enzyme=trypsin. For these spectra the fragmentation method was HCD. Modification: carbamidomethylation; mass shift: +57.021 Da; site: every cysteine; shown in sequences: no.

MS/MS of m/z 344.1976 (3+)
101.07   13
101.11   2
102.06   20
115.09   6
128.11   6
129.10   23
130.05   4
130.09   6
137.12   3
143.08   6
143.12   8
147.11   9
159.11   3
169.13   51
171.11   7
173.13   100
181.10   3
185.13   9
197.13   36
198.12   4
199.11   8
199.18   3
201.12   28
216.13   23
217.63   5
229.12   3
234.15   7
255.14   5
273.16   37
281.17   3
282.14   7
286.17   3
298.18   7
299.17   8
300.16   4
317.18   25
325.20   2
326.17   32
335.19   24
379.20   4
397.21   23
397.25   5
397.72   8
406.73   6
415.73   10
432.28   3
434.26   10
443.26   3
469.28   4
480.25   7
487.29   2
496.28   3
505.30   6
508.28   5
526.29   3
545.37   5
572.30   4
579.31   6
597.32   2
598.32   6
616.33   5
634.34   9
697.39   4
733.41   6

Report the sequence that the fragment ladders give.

Precursor record: m/z 344.1976 | charge 3+ | neutral mass 1029.571 Da.

y series from the C-terminal end, starting value H2O + H+ (19.018):
y1 147.11: +128.09 = K
y2 234.15: +87.04 = S
y3 335.19: +101.04 = T
y4 434.26: +99.07 = V
y5 505.30: +71.04 = A
y6 634.34: +129.04 = E
y7 733.41: +99.07 = V
Delta (MH+ - last y): 297.17 = a gap, not read here

With a proton (1.007) as the starting point, the b ladder from the N-terminus reads:
b2 201.12: +200.11 = perhaps L/I + S, or T + V (order unknown)
b3 298.18: +97.06 = P
b4 397.25: +99.07 = V
b5 526.29: +129.04 = E
b6 597.32: +71.03 = A

Together the steps give {200.11}PVEAVTSK, with each open stretch written as its mass.

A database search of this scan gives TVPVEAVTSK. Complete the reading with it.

TV accounts for the 200.11 gap (calc. 200.116).
Calculated mass 1029.571 Da; observed 1029.571 Da.

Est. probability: 0.99
Assignments:
101.11,imm K
102.06,imm E
129.10,y1-H2O+
130.09,y1-NH3+
143.12,internal AV-CO
147.11,y1+
169.13,internal VP-CO
171.11,internal AV
173.13,a2+
197.13,internal VP
201.12,b2+
216.13,y2-H2O+
217.63,y4++
229.12,internal VE
234.15,y2+
282.14,internal VEA-H2O
298.18,b3+
300.16,internal VEA
317.18,y3-H2O+
326.17,internal PVE
335.19,y3+
397.21,internal PVEA
397.25,b4+
406.73,y8-H2O++
415.73,y8++
434.26,y4+
487.29,y5-H2O+
496.28,internal PVEAV
505.30,y5+
508.28,b5-H2O+
526.29,b5+
579.31,b6-H2O+
597.32,b6+
616.33,y6-H2O+
634.34,y6+
733.41,y7+